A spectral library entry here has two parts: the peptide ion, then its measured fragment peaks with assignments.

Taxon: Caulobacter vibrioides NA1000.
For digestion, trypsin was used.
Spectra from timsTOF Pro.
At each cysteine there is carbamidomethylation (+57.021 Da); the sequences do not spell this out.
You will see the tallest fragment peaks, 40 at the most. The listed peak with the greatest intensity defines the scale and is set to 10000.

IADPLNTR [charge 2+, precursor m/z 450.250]
[261.1544] 602
[269.1242] 276
[287.1012] 276
[289.1834] 291
[300.1509] 443 b3
[325.1275] 368
[327.1292] 259
[348.1904] 276
[374.2398] 301
[390.2079] 421 y3
[412.2914] 262
[419.1813] 294
[420.2446] 471
[434.1969] 684
[441.2043] 276
[441.7167] 308
[503.2935] 893 y4
[504.2757] 432
[510.2617] 390
[550.2959] 2837
[556.3219] 397
[583.3303] 425
[600.3434] 10000 y5
[617.3239] 453
[620.3297] 970
[642.3373] 656
[643.3900] 283
[660.4147] 425
[671.4438] 298
[672.4429] 588
[673.3531] 294
[674.3790] 751
[686.3657] 298
[698.3376] 489 y6-NH3
[713.3589] 2991
[713.3802] 737
[715.3708] 3794 y6
[744.3865] 344
[786.4097] 2334 y7
[838.4080] 1410
Match confidence: 99%

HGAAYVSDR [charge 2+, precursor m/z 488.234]
[248.1116] 442 b3-H2O
[266.1211] 795 b3
[274.1754] 315
[337.1609] 512 b4
[340.1618] 296
[376.1750] 630
[383.7591] 371
[387.2070] 287
[431.2166] 315
[431.7067] 296
[446.7637] 668
[473.2476] 371
[476.2493] 517 y4
[479.2259] 390 prec-H2O^2+
[479.7286] 555 prec-NH3^2+
[500.2230] 616 b5
[536.2136] 306
[570.0778] 385
[574.2784] 404
[590.3306] 362
[599.3520] 494
[601.3621] 287
[639.3083] 1241 y5
[645.3202] 1458
[703.3595] 630
[710.3423] 588 y6
[749.3729] 602
[763.3732] 329 y7-H2O
[776.4128] 451
[781.3838] 3174 y7
[801.3550] 1161 b8
[829.4783] 315
[838.4038] 7461 y8
[840.3870] 432
[841.4202] 522
[844.3925] 282
[848.3929] 573
[864.4124] 287
[975.4617] 10000 prec
[979.4518] 785
Match confidence: 99%